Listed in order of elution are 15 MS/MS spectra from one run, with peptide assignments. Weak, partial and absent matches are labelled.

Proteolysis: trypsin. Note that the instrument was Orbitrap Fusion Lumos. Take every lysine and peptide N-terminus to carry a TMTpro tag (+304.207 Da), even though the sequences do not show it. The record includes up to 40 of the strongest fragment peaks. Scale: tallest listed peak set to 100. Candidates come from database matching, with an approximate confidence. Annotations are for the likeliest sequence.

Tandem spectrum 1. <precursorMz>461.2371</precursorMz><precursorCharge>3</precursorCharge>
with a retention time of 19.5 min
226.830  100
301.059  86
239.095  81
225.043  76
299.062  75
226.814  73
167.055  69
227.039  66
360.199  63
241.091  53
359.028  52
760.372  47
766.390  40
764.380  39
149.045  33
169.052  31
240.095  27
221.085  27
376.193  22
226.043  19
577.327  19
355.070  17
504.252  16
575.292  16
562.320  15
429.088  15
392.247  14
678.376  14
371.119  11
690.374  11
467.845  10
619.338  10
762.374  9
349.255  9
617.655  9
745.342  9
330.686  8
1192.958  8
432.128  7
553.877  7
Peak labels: y4 = 376.193, b1 = 392.247, y5 = 504.252, y6 = 575.292, b3 = 577.327, b4 = 678.376
Peptide call: SANTEAQGSGR
Estimated probability: 90%
Calculated mass: 1380.6918 Da | Backbone bonds with an ion: 6 of 10 | Stretches of unproven order: A2-N3, G8-R11

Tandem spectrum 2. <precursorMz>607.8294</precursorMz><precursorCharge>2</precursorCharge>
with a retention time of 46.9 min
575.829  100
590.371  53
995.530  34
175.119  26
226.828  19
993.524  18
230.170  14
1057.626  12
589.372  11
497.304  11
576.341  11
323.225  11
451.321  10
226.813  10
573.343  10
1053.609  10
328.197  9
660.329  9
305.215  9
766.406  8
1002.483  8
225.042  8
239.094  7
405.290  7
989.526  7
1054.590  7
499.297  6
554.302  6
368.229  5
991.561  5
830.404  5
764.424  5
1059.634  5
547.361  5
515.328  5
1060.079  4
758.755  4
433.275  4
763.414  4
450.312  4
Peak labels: y1 = 175.119, cleaved tag = 305.215, y3-NH3 = 368.229, y4 = 499.297, prec-CH4SO++ = 575.829, y6 = 763.414, b4-CH4SO = 766.406, b4 = 830.404
Peptide call: M[Oxidation]YTNPLR
Estimated probability: 90%
Calculated mass: 1213.6450 Da | Backbone bonds with an ion: 4 of 6 | Stretches of unproven order: Y2-T3, P5-L6

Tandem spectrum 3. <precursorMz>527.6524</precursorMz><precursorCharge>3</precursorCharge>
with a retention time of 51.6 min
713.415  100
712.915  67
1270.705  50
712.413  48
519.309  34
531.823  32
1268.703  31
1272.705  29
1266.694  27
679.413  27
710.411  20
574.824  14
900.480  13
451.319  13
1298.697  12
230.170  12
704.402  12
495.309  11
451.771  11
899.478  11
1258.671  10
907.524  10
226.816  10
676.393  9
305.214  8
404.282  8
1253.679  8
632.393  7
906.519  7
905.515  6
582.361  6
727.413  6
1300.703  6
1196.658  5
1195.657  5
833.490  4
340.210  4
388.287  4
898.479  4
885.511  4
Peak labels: cleaved tag = 305.214, y3++ = 340.210, b1 = 404.282, y1 = 451.319, b5++ = 451.771, b2 = 519.309, y6++ = 531.823, y2 = 582.361, b3 = 632.393, y3 = 679.413, b5-NH3 = 885.511
Peptide call: VDLNRPMK
Estimated probability: 99%
Calculated mass: 1579.9365 Da | Backbone bonds with an ion: 6 of 7 | Stretches of unproven order: N4-R5

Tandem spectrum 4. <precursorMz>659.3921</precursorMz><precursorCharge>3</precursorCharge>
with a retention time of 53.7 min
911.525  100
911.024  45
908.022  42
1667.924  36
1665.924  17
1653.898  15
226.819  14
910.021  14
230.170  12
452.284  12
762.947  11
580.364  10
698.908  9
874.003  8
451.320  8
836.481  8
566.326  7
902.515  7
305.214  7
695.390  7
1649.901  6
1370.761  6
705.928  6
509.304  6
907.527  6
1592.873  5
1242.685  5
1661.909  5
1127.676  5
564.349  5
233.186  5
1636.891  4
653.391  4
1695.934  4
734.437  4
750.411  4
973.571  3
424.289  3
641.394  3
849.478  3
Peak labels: cleaved tag = 305.214, a1 = 424.289, y1 = 451.320, b1 = 452.284, b2 = 509.304, y4++ = 564.349, b3 = 566.326, y2 = 580.364, b7++ = 641.394, prec-H2O+++ = 653.391, y3 = 695.390, b8++ = 698.908, y7++ = 705.928, y8++ = 734.437, b5 = 750.411, y9++ = 762.947, b6 = 849.478
Peptide call: FGGPSVKDEK
Estimated probability: 99%
Calculated mass: 1975.1560 Da | Backbone bonds with an ion: 8 of 9 | Stretches of unproven order: P4-S5

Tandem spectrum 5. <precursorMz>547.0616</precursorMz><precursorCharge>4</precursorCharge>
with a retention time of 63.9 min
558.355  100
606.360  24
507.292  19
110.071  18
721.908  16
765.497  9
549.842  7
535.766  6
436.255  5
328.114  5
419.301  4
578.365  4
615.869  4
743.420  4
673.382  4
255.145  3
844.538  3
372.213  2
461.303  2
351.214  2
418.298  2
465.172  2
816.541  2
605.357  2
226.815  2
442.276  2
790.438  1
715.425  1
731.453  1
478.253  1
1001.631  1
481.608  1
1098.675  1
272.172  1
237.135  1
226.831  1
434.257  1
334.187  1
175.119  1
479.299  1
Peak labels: imm H = 110.071, y1 = 175.119, internal VH = 237.135, y2-NH3 = 255.145, y2 = 272.172, internal PDD = 328.114, internal VHP = 334.187, internal PPR = 351.214, b4++ = 372.213, b1 = 436.255, y4 = 442.276, y8++ = 461.303, internal HPDD = 465.172, b6++ = 478.253, a2 = 479.299, y13+++ = 481.608, b2 = 507.292, b7++ = 535.766, y10-NH3++ = 549.842, y10++ = 558.355, a3 = 578.365, b3 = 606.360, y11++ = 615.869, y12++ = 673.382, a4 = 715.425, y13++ = 721.908, b4 = 743.420, y7 = 765.497, y14++ = 790.438, y9-NH3 = 1001.631, y10-NH3 = 1098.675
Peptide call: MAVHPDDPPRPILGLPR
Estimated probability: 99%
Calculated mass: 2184.2162 Da | Backbone bonds with an ion: 12 of 16 | Stretches of unproven order: P11-L13, G14-L15

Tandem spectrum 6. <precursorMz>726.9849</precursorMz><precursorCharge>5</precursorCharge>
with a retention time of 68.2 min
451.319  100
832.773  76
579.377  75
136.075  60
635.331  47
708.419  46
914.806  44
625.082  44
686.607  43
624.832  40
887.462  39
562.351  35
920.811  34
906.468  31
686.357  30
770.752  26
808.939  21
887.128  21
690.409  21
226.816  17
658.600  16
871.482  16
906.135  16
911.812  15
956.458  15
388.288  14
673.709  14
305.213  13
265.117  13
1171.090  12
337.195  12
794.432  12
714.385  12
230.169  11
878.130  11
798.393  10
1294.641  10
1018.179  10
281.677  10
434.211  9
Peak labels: imm Y = 136.075, internal YT = 265.117, y2-NH3++ = 281.677, cleaved tag = 305.213, y1 = 451.319, y2-NH3 = 562.351, y2 = 579.377, b3 = 635.331, b12+++ = 673.709, y3-H2O = 690.409, y3 = 708.419, b15+++ = 770.752, b16+++ = 794.432, b4 = 798.393, b9++ = 808.939, b17+++ = 832.773, y4 = 871.482, b18+++ = 887.128, b18+++ M+1 = 887.462, b19+++ = 920.811, b6 = 956.458, b21+++ = 1018.179
Peptide call: SQDYSAIKDVFRPGHADYTYEQK
Estimated probability: 99%
Calculated mass: 3629.8936 Da | Backbone bonds with an ion: 13 of 22 | Stretches of unproven order: S1-D3, S5-A6, I7-D9, V10-R12, P13-H15

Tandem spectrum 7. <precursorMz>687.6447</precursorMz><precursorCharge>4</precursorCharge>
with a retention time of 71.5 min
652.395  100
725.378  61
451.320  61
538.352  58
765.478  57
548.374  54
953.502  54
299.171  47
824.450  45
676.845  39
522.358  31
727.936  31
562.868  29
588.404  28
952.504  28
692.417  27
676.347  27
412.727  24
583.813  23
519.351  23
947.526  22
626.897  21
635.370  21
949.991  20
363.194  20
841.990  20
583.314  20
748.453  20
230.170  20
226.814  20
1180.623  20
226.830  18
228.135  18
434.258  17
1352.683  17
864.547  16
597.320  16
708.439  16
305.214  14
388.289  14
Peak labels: cleaved tag = 305.214, b1 = 434.258, y1 = 451.320, y4++ = 519.351, y2 = 548.374, y5++ = 562.868, b2 = 597.320, y6++ = 626.897, y7++ = 692.417, b3 = 725.378, y8++ = 727.936, b4 = 824.450, y10++ = 841.990, b5 = 952.504, b7 = 1180.623
Peptide call: EYQVQLDIAMQSGKPK
Estimated probability: 99%
Calculated mass: 2746.5509 Da | Backbone bonds with an ion: 14 of 15 | Stretches of unproven order: G13-K14

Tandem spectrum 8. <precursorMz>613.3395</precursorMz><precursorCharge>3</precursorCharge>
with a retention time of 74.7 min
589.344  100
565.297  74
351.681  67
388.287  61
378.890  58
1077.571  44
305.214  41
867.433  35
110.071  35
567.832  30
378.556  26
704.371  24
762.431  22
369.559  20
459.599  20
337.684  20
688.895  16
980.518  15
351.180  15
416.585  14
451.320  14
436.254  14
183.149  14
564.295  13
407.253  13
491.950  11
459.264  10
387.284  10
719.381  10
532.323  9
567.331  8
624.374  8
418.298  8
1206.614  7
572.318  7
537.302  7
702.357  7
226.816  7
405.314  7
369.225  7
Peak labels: cleaved tag = 305.214, b1 = 418.298, y1 = 451.320, y9-NH3++ = 702.357, b4 = 762.431, b8-H2O = 1206.614
Peptide call: ISQEM[Oxidation]MALYK
Estimated probability: 50%
Competing matches: ISQEMM[Oxidation]ALYK, 40%
Further peaks fit a co-eluting peptide: MEHKIEPLYDGPLFR [z=4] - y4 = 532.323, b2 = 565.297, y5 = 589.344, y6 = 704.371, y7 = 867.433, y8 = 980.518, y9 = 1077.571

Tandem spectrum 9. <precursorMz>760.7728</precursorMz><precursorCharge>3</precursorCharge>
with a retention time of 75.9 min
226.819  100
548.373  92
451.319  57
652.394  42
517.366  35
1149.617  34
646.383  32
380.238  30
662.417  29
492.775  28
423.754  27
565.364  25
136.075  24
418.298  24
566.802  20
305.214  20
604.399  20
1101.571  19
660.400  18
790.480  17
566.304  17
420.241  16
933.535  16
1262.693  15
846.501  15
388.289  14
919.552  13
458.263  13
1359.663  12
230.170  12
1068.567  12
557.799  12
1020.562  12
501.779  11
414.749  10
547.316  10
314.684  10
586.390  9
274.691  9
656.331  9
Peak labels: y2++ = 274.691, cleaved tag = 305.214, b1 = 418.298, y1 = 451.319, y2 = 548.373, b3 = 646.383, y3 = 662.417, b5 = 846.501, y6 = 919.552, b6 = 933.535, b7 = 1020.562, b8 = 1149.617, b9 = 1262.693
Peptide call: LNNLSSSELVSAVNPK
Estimated probability: 99%
Calculated mass: 2279.2982 Da | Backbone bonds with an ion: 11 of 15 | Stretches of unproven order: L4-S5, S11-V13

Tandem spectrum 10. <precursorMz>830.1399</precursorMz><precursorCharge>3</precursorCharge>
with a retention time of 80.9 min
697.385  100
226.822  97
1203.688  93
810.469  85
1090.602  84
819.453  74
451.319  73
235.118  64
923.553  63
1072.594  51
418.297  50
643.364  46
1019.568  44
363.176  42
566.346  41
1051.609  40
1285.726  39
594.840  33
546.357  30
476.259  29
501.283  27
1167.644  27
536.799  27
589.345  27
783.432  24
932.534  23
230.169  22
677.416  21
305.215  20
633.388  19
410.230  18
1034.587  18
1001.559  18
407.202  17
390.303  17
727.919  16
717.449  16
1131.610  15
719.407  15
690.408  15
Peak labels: internal PH = 235.118, cleaved tag = 305.215, internal PHQ = 363.176, a1 = 390.303, b1 = 418.297, y1 = 451.319, internal IPHQ = 476.259, b2 = 546.357, y2 = 566.346, internal PHQLI = 589.345, y7++ = 594.840, b3 = 633.388, y8++ = 643.364, b4 = 690.408, y3 = 697.385, b11++ = 719.407, b12++ = 783.432, y4 = 810.469, b5 = 819.453, y5 = 923.553, b6 = 932.534, b7-H2O = 1001.559, b7 = 1019.568, y6-NH3 = 1034.587, y6 = 1051.609, b8-H2O = 1072.594, b8 = 1090.602, b9 = 1203.688, y8 = 1285.726
Peptide call: IQSGELSAIPHQLIMDK
Estimated probability: 99%
Calculated mass: 2487.4016 Da | Backbone bonds with an ion: 16 of 16 | Stretches of unproven order: none

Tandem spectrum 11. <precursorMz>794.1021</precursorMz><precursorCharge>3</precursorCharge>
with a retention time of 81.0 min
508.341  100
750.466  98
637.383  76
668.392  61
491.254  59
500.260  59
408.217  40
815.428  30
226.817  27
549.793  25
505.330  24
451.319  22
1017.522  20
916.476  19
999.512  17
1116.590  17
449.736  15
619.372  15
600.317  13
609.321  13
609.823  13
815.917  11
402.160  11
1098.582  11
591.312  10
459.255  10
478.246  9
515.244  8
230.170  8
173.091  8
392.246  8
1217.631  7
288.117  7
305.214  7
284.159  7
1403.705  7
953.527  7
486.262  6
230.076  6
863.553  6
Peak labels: internal TA = 173.091, internal DN = 230.076, internal TAD = 288.117, cleaved tag = 305.214, b1 = 392.246, internal TADN = 402.160, y1 = 451.319, b2 = 505.330, y2 = 508.341, y3-H2O = 619.372, y3 = 637.383, b3 = 668.392, y4 = 750.466, b4 = 815.428, y5 = 863.553, b5 = 916.476, b6-CH4SO = 953.527, b6-H2O = 999.512, b6 = 1017.522, b7-H2O = 1098.582, b7 = 1116.590, b8 = 1217.631, b10 = 1403.705
Peptide call: SLYM[Oxidation]TTVTADNILEGK
Estimated probability: 99%
Calculated mass: 2379.2853 Da | Backbone bonds with an ion: 14 of 15 | Stretches of unproven order: A9-D10

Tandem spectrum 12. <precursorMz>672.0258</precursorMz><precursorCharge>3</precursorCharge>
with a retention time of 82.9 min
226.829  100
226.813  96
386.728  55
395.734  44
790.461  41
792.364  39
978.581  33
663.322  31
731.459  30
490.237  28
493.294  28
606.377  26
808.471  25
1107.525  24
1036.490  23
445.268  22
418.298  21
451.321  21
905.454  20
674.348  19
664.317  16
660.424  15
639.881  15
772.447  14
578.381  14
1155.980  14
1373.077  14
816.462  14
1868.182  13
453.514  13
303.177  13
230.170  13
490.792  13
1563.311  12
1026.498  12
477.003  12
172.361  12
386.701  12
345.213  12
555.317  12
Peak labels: y3 = 303.177, b2 = 493.294, a3 = 578.381, b3 = 606.377, y6 = 663.322, b5-H2O = 790.461, y7 = 792.364, b5 = 808.471, y8 = 905.454, b7 = 978.581, y9 = 1036.490, y10 = 1107.525
Peptide call: TSITTVAMLEMTQAGR
Estimated probability: 99%
Calculated mass: 2013.0559 Da | Backbone bonds with an ion: 9 of 15 | Stretches of unproven order: T1-S2, M11-Q13, A14-R16

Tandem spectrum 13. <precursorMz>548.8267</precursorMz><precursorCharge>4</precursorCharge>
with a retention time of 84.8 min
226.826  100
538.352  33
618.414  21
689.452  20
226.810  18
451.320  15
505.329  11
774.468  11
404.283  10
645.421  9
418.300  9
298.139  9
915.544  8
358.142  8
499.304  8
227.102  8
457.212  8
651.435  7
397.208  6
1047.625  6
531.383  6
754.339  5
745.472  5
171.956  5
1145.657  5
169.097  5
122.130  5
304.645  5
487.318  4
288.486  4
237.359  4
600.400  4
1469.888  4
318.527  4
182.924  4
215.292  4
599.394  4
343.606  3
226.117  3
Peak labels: internal APE = 298.139, internal PEM = 358.142, internal VPAE = 397.208, b1 = 404.283, y1 = 451.320, internal PEMV = 457.212, b2-H2O = 487.318, b2 = 505.329, y2 = 538.352, b3-H2O = 600.400, b3 = 618.414, y3 = 651.435, b4 = 689.452, b6 = 915.544, b8 = 1145.657
Peptide call: VTLAPEMVPAEVISK
Estimated probability: 99%
Calculated mass: 2191.2783 Da | Backbone bonds with an ion: 9 of 14 | Stretches of unproven order: P5-E6, M7-V8, P9-V12

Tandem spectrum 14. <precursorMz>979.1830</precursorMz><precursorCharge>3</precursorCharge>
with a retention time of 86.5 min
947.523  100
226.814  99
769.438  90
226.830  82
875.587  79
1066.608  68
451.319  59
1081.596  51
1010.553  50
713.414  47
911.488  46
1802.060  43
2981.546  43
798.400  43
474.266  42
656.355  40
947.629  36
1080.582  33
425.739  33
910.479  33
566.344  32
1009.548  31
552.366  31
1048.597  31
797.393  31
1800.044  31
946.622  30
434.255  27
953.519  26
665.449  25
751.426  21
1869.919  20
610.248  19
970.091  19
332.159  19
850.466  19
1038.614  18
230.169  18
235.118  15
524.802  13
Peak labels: internal PYA = 332.159, y4++ = 425.739, y1 = 451.319, y5++ = 474.266, y2 = 566.344, internal PYAYD = 610.248, b3 = 656.355, y3 = 713.414, b4-H2O = 751.426, b4 = 769.438, y4 = 850.466, y5 = 947.523, b6 = 953.519, a7 = 1038.614, b7-H2O = 1048.597, b7 = 1066.608, y13 = 1869.919
Peptide call: SYTLPSLPYAYDALEPHFDK
Estimated probability: 90%
Calculated mass: 2934.5301 Da | Backbone bonds with an ion: 9 of 19 | Stretches of unproven order: S1-T3, P5-S6, P8-E15
Further peaks fit a co-eluting peptide: EAYELVAPILTK [z=2] - y2 = 552.366, y3 = 665.449, b4 = 797.393, y5 = 875.587, b5 = 910.479, y6 = 946.622, b6 = 1009.548, b7 = 1080.582

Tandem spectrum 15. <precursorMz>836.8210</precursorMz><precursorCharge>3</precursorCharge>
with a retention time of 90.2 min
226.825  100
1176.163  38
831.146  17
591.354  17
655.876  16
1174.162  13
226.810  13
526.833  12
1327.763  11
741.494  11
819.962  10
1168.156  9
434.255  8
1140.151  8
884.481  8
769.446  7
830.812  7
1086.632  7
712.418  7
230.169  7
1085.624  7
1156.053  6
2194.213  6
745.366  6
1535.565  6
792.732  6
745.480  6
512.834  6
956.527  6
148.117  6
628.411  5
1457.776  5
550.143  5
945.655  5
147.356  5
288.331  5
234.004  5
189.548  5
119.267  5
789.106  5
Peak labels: b1 = 434.255, b4++ = 526.833, b5++ = 591.354, y5 = 628.411, b6++ = 655.876, b7++ = 712.418, y6 = 741.494, b8++ = 769.446, b9++ = 819.962, prec-H2O+++ = 830.812, prec-NH3+++ = 831.146, b10++ = 884.481, y9 = 1085.624, y9 M+1 = 1086.632, y11 = 1327.763
Peptide call: EKSVEELNTELLNLLR
Estimated probability: 99%
Calculated mass: 2507.4456 Da | Backbone bonds with an ion: 9 of 15 | Stretches of unproven order: K2-V4, L12-R16